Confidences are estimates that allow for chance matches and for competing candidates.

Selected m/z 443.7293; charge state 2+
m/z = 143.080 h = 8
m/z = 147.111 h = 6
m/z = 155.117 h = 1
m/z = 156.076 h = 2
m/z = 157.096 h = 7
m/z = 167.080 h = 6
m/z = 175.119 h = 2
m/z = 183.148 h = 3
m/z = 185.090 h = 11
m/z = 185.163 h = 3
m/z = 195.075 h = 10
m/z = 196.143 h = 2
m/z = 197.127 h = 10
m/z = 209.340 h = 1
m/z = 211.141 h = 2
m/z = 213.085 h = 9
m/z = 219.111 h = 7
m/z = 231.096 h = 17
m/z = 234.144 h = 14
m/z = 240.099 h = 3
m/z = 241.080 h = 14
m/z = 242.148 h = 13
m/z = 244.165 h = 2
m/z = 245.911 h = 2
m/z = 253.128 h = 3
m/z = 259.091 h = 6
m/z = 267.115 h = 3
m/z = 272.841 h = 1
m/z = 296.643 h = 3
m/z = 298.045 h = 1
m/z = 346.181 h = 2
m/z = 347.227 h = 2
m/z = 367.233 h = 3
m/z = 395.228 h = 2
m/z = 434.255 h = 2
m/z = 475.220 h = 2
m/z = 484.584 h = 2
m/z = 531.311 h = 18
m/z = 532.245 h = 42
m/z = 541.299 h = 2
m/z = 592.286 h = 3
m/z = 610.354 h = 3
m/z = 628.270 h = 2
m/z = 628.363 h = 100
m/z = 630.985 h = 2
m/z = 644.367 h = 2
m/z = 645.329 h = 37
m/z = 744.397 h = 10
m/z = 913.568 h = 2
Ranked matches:
1. EEPSPISK | very strong, 98%
PTMs: none; Calculated monoisotopic mass: 885.4444 Da; Explained intensity: 51%; Bonds covered: 5 of 7; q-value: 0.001; Protein match: Myocardin-related transcription factor B (MRTFB, Q9ULH7); Species: Homo sapiens
Matched peaks: y1 = 147.11, y2 = 234.14, y3 = 347.23, y5 = 531.31, y6 = 628.36, b2 = 259.09, y6-H2O = 610.35, b2-H2O = 241.08, a2 = 231.10, int PS-CO = 157.10, int PS-H2O = 167.08, int PI-CO = 183.15, int PS = 185.09, int PI = 211.14, int PSPI = 395.23

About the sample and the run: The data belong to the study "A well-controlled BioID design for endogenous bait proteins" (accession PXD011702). The sample originates from Homo sapiens. The study develops a BioID proximity-labelling design for endogenous p53 in which a T2A-BirA* module is knocked into the TP53 locus and a base editor converts T2A cleavage into a p53-BirA* fusion, giving isogenic control and bait populations. Endogenous-design samples are compared with forced overexpression of p53-BirA* and parental controls by label-free quantification after doxorubicin treatment, in biological triplicate. Sample conditions: strain: HCT116; material: cells; treatment: doxorubicin and biotin; dose: doxorubicin 1 µM; biotin 50 µM; time: 24 h; medium: McCoy's 5A with dialyzed FBS; extract: streptavidin enrichment of biotinylated proteins. The digesting enzyme was trypsin. Instrument: Q Exactive. Multiply charged fragments may be listed at their singly charged m/z, since the data were charge-deconvoluted.